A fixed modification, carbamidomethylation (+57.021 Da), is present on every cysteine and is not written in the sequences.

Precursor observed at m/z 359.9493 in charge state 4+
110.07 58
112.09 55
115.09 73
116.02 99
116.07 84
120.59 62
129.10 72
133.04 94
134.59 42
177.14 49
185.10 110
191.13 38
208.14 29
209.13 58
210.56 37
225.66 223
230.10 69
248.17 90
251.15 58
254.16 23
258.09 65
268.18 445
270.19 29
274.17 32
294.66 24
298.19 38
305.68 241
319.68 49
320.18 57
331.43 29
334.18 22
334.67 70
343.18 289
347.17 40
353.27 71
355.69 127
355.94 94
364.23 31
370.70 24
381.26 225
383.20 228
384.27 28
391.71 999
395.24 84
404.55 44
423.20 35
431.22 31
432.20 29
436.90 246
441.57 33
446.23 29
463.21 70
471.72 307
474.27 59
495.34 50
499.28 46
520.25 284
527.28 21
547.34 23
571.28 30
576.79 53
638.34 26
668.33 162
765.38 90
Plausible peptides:
#1 KRLPCPPRRCP 50%
#2 KRIPCPPRRCP 50%
Leucine and isoleucine cannot be told apart here.
Observed mass: 1435.768 Da
Assigned peaks for the leading candidate:
110.07 58 ?
112.09 55 imm(R-17)
115.09 73 ?
116.02 99 ?
116.07 84 y1
120.59 62 ?
129.10 72 ?
133.04 94 imm(C(cam))
134.59 42 b2-17^2+
177.14 49 ?
185.10 110 ?
191.13 38 b3-17^2+
208.14 29 ?
209.13 58 ?
210.56 37 ?
225.66 223 ?
230.10 69 ?
248.17 90 b4^2+
251.15 58 ?
254.16 23 int. PR
258.09 65 y2-18
268.18 445 b2-17
270.19 29 int. RL
274.17 32 ?
294.66 24 y4^2+
298.19 38 ?
305.68 241 ?
319.68 49 b5-17^2+
320.18 57 ?
331.43 29 ?
334.18 22 ?
334.67 70 y5-17^2+
343.18 289 y5^2+
347.17 40 y8^3+
353.27 71 ?
355.69 127 precursor-17^4+
355.94 94 precursor-17^4+ iso1
364.23 31 ?
370.70 24 ?
381.26 225 b3-17
383.20 228 y6-17^2+
384.27 28 ?
391.71 999 y6^2+
395.24 84 ?
404.55 44 ?
423.20 35 ?
431.22 31 ?
432.20 29 y3
436.90 246 y10^3+
441.57 33 ?
446.23 29 ?
463.21 70 y7-17^2+
471.72 307 y7^2+
474.27 59 ?
495.34 50 b4
499.28 46 ?
520.25 284 y8^2+
527.28 21 int. RLPC
547.34 23 ?
571.28 30 y4-17
576.79 53 y9^2+
638.34 26 b5-17
668.33 162 y5-17
765.38 90 y6-17

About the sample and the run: Taxon: Macrostomum lignano. Conditions of this sample: strain: DV1; material: tail tissue; extract: deglycosylated. The digest was prepared with Lys-N. The mass spectrometer used was Q Exactive, with HCD as the fragmentation method.